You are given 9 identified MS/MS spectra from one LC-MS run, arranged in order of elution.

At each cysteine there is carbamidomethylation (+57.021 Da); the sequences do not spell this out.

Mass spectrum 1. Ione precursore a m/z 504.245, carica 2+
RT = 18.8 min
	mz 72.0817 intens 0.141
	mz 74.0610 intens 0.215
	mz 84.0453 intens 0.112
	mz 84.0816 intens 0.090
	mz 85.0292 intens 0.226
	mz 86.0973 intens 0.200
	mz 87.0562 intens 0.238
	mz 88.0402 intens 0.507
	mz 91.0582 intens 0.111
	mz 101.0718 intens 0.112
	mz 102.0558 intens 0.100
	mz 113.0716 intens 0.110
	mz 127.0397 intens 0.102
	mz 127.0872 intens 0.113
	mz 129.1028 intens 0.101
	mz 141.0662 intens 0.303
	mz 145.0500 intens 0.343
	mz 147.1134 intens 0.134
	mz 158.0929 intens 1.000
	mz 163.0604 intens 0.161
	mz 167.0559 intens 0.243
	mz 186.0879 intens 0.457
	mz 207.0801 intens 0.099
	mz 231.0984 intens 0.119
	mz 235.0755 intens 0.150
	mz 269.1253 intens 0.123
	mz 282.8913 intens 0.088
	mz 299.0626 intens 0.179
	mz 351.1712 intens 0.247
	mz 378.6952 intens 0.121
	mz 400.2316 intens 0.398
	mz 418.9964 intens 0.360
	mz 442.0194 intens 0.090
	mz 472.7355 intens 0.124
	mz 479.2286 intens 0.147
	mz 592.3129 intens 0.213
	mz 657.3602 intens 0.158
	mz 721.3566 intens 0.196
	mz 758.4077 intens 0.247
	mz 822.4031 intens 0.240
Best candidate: NATEIQGM[+15.9949]K (very high)
Protein match: Xaa-Pro aminopeptidase 1 (XPNPEP1, A0A671WIK1)
Precursor neutral mass: 1006.475 Da
Fragment assignments: 74.0610 [T immonium]; 84.0453 [E-H2O immonium]; 84.0816 [K-NH3 immonium]; 86.0973 [L/I immonium]; 87.0562 [a1]; 101.0718 [Q immonium]; 102.0558 [E immonium]; 129.1028 [y1-H2O]; 147.1134 [y1]; 158.0929 [a2]; 186.0879 [b2]; 269.1253 [b3-H2O]; 351.1712 [y3]; 479.2286 [y4]; 592.3129 [y5]; 657.3602 [y6-CH4SO]; 721.3566 [y6]; 758.4077 [y7-CH4SO]; 822.4031 [y7]

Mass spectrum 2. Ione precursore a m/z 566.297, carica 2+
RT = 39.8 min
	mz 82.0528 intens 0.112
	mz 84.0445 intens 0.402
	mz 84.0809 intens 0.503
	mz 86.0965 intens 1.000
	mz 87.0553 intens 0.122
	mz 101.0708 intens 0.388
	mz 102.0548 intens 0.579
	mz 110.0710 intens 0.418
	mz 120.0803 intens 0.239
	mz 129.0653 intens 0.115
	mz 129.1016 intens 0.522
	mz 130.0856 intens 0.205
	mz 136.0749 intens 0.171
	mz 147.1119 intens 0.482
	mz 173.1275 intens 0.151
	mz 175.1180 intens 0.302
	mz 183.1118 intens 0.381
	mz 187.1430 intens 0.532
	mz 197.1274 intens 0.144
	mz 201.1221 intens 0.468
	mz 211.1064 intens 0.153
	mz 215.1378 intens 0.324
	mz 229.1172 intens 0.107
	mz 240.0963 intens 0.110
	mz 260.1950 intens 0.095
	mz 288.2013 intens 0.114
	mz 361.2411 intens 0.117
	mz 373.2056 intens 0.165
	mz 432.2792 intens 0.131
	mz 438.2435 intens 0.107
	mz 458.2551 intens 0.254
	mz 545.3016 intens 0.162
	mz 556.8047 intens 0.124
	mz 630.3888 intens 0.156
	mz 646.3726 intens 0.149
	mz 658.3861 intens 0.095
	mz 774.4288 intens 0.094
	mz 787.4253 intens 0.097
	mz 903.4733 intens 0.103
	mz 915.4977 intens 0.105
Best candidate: EVEQDVATLK (very high)
Protein match: Optineurin (OPTN, A0A671XLP5)
Precursor neutral mass: 1130.579 Da
Fragment assignments: 84.0445 [E-H2O immonium]; 84.0809 [K-NH3 immonium]; 86.0965 [L/I immonium]; 101.0708 [Q immonium]; 102.0548 [a1]; 129.1016 [y1-H2O]; 130.0856 [y1-NH3]; 147.1119 [y1]; 201.1221 [a2]; 211.1064 [b2-H2O]; 229.1172 [b2]; 260.1950 [y2]; 361.2411 [y3]; 432.2792 [y4]; 646.3726 [y6]; 774.4288 [y7]; 903.4733 [y8]

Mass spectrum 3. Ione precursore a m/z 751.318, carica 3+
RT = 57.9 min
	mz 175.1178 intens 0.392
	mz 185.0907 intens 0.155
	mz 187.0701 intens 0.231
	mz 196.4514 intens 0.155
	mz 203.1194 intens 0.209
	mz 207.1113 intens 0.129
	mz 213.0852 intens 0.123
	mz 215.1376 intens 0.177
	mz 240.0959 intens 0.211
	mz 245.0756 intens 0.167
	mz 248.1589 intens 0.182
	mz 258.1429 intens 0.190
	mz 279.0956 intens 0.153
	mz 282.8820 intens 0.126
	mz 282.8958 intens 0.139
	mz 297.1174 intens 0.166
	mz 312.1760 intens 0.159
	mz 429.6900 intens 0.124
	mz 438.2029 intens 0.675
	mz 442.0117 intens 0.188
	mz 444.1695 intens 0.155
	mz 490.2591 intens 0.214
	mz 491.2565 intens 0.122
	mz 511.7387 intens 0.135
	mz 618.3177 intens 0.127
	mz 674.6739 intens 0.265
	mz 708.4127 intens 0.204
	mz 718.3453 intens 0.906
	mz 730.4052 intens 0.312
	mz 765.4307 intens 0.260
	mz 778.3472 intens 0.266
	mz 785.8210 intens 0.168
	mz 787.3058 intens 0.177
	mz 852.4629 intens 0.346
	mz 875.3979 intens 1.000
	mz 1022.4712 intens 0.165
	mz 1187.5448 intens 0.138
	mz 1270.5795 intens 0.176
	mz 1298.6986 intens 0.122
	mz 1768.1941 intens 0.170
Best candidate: EQGEPDSVADSDFPCQTNQK (high)
Protein match: Kinesin family member 13B (KIF13B, A0A671XLT9)
Precursor neutral mass: 2250.932 Da
Fragment assignments: 240.0959 [b2-H2O]; 258.1429 [y2-NH3]; 297.1174 [b3-H2O]; 429.6900 [y7-NH3 2+]; 438.2029 [y7 2+]; 444.1695 [b4]; 490.2591 [y4]; 511.7387 [y8 2+]; 618.3177 [y5]; 778.3472 [y6]; 875.3979 [y7]; 1022.4712 [y8]

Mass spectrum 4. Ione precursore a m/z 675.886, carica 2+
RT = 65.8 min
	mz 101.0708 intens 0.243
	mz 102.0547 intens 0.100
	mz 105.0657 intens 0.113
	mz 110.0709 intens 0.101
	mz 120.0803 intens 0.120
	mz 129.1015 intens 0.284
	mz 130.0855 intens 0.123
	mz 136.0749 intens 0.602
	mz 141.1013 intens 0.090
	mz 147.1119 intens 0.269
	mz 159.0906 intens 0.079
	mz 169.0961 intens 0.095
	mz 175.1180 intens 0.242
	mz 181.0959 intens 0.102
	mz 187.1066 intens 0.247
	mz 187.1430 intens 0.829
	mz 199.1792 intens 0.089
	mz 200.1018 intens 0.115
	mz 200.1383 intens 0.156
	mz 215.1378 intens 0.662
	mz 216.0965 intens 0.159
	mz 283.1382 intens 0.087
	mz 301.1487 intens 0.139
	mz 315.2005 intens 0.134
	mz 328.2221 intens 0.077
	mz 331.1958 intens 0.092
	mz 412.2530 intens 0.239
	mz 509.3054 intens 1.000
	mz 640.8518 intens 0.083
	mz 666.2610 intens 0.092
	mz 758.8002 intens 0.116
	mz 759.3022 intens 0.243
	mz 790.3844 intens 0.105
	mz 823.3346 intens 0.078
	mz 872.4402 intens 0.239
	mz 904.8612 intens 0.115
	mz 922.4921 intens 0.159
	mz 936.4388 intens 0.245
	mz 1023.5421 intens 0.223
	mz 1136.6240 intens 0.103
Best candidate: TLLTGENIPPPAK (very high)
Protein match: Isocitrate dehydrogenase [NAD] subunit, mitochondrial (IDH3G, A0A671XPW1)
Precursor neutral mass: 1349.757 Da
Fragment assignments: 102.0547 [E immonium]; 129.1015 [y1-H2O]; 130.0855 [y1-NH3]; 141.1013 [int. PA-CO]; 147.1119 [y1]; 169.0961 [int. PA]; 187.1430 [a2]; 200.1383 [y2-H2O]; 215.1378 [b2]; 315.2005 [y3]; 328.2221 [b3]; 412.2530 [y4]; 509.3054 [y5]; 922.4921 [y9]; 1023.5421 [y10]; 1136.6240 [y11]

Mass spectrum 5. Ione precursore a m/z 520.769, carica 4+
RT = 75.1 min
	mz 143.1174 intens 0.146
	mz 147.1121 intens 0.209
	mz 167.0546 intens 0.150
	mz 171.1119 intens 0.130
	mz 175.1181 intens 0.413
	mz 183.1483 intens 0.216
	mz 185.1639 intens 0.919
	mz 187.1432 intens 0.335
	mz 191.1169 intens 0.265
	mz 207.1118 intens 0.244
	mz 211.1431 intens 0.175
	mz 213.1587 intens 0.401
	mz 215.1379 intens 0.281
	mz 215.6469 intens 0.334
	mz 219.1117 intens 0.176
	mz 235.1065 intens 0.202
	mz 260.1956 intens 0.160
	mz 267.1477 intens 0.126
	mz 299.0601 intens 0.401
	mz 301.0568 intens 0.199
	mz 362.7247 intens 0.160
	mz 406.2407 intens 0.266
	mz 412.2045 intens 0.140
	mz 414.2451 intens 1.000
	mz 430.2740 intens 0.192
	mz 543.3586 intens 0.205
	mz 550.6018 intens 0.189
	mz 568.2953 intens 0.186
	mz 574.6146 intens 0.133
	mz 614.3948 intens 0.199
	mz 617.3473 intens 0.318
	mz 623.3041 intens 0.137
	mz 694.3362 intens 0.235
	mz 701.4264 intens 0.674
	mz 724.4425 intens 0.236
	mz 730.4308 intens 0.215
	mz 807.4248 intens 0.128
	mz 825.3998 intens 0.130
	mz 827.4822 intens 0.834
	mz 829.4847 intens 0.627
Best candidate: LVFASTGPVNRDYDDVRR (high)
Protein match: Zgc:152830 (zgc:152830, A0A671U9K6)
Precursor neutral mass: 2079.047 Da
Fragment assignments: 175.1181 [y1]; 185.1639 [a2]; 213.1587 [b2]; 215.6469 [y3 2+]; 412.2045 [y6 2+]; 550.6018 [y14 3+]; 623.3041 [y16 3+]; 694.3362 [y11-NH3 2+]; 825.3998 [y14 2+]

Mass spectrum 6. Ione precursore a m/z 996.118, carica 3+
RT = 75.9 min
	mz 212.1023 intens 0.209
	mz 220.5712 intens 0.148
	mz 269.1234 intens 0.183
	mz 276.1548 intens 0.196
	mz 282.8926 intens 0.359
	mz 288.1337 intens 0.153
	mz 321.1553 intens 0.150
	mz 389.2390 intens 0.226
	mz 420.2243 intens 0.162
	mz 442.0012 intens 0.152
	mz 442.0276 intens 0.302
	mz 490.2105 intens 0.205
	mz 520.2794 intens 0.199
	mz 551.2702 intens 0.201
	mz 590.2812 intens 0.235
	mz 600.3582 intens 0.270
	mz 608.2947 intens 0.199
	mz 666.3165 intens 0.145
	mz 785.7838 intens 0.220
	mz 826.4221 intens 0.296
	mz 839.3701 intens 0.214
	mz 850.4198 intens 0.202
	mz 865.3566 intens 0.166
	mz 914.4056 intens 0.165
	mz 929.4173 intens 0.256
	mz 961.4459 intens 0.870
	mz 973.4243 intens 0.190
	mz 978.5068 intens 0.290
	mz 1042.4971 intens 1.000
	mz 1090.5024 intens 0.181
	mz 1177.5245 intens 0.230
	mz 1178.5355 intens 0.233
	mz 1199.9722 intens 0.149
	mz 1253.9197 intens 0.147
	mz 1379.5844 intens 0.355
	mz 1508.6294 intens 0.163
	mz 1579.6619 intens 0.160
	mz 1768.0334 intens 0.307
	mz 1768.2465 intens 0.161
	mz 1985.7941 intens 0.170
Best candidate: KPETETDQLPNGPAESDSEPANQMSWK (high)
Protein match: Striatin 4 (STRN4, A0A671W213)
Precursor neutral mass: 2985.332 Da
Fragment assignments: 269.1234 [int. PNG]; 420.2243 [y3]; 551.2702 [y4]; 839.3701 [b16-NH3 2+]; 929.4173 [b8]; 961.4459 [y8]; 1042.4971 [b9]; 1090.5024 [y9]; 1177.5245 [y10]; 1178.5355 [y10 isotope]; 1379.5844 [y12]; 1508.6294 [y13]; 1579.6619 [y14]

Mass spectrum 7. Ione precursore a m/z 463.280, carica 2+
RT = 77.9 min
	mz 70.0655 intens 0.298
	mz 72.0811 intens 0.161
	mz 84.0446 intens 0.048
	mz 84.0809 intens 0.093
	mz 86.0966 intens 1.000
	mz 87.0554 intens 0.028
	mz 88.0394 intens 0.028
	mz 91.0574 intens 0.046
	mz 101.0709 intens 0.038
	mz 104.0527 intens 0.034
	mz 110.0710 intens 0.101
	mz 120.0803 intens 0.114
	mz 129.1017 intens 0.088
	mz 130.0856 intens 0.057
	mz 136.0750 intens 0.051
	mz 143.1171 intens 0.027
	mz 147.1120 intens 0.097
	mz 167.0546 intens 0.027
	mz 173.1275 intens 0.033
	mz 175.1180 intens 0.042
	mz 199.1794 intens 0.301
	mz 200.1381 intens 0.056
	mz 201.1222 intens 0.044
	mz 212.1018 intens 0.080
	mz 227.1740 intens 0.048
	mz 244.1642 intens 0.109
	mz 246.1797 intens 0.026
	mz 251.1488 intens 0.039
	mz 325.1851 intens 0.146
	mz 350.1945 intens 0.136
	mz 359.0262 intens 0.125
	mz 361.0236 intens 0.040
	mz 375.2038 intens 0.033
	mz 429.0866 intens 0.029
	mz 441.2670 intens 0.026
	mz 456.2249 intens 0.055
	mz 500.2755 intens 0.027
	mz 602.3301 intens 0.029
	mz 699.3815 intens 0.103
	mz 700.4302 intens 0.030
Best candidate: LIPNIMPK (very high)
Protein match: Envoplakin a (evpla, A0A671YGU6)
Precursor neutral mass: 924.545 Da
Fragment assignments: 70.0655 [P immonium]; 84.0809 [K-NH3 immonium]; 86.0966 [L/I immonium]; 87.0554 [N immonium]; 104.0527 [M immonium]; 129.1017 [y1-H2O]; 130.0856 [y1-NH3]; 147.1120 [y1]; 199.1794 [a2]; 212.1018 [int. PN]; 227.1740 [b2]; 244.1642 [y2]; 325.1851 [int. IPN]; 350.1945 [y6 2+]; 375.2038 [y3]; 456.2249 [int. PNIM]; 602.3301 [y5]; 699.3815 [y6]

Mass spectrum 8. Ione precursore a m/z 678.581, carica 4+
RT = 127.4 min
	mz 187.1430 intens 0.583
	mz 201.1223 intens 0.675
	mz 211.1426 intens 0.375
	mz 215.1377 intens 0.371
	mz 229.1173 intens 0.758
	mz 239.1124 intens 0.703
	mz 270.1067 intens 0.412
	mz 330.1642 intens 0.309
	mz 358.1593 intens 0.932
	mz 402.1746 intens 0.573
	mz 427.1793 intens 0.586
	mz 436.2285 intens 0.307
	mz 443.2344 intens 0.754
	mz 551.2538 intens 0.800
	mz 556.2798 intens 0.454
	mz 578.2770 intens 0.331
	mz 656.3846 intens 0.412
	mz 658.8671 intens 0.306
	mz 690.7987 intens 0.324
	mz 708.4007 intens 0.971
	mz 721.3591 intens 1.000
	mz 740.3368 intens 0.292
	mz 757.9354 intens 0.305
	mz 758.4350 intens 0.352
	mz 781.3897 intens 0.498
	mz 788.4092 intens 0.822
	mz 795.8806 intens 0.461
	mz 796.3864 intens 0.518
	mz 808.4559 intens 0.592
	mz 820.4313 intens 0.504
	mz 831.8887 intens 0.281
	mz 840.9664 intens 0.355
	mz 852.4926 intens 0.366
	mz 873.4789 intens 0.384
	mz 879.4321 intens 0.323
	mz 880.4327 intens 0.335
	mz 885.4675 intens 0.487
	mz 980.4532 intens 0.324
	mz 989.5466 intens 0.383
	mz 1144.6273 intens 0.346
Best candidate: THYPCLVDAEGHVISFPPITNSEK (high)
Protein match: Leucine rich repeat containing 47 (LRRC47, A0A671U3E4)
Precursor neutral mass: 2710.295 Da
Fragment assignments: 239.1124 [b2]; 402.1746 [b3]; 443.2344 [y8 2+]; 578.2770 [y5]; 690.7987 [b12 2+]; 740.3368 [b13 2+]; 788.4092 [y7]; 885.4675 [y8]

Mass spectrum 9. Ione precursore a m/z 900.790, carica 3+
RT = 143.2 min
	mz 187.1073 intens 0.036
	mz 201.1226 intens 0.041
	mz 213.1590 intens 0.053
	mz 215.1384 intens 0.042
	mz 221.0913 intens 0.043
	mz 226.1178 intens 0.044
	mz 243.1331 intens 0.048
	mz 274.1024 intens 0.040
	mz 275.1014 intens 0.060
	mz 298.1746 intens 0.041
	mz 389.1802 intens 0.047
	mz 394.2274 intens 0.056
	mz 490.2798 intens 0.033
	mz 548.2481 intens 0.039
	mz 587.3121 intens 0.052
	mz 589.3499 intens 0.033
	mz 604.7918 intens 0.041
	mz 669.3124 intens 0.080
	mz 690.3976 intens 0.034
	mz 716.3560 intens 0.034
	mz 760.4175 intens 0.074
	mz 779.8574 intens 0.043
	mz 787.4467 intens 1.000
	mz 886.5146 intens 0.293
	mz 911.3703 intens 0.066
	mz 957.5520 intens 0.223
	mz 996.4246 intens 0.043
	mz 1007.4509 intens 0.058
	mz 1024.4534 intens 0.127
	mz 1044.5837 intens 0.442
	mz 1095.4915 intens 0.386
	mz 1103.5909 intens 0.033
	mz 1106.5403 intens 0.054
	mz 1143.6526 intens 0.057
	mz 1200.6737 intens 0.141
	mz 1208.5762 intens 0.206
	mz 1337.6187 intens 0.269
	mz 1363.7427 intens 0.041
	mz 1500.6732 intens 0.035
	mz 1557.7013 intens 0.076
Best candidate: VDIDDHTDLAIEYGVSAVPTVIAMR (very high)
Protein match: Thioredoxin, mitochondrial (TXN2, A0A671YHG0)
Precursor neutral mass: 2699.348 Da
Fragment assignments: 187.1073 [a2]; 201.1226 [int. TV]; 213.1590 [int. VI]; 215.1384 [int. IE-CO]; 221.0913 [int. YG]; 243.1331 [int. IE]; 298.1746 [int. VPT]; 394.2274 [y7 2+]; 490.2798 [y4]; 548.2481 [b10 2+]; 589.3499 [y5]; 604.7918 [b11 2+]; 669.3124 [b12 2+]; 690.3976 [y6]; 787.4467 [y7]; 886.5146 [y8]; 911.3703 [b8]; 957.5520 [y9]; 1024.4534 [b9]; 1044.5837 [y10]; 1095.4915 [b10]; 1143.6526 [y11]; 1200.6737 [y12]; 1208.5762 [b11]; 1337.6187 [b12]; 1363.7427 [y13]; 1500.6732 [b13]; 1557.7013 [b14]

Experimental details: The analysed material came from Sparus aurata. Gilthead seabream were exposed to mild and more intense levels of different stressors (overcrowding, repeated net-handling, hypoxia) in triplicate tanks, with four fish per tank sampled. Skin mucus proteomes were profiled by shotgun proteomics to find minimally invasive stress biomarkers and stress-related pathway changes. The peptides result from digestion with trypsin. These spectra were measured on Q Exactive.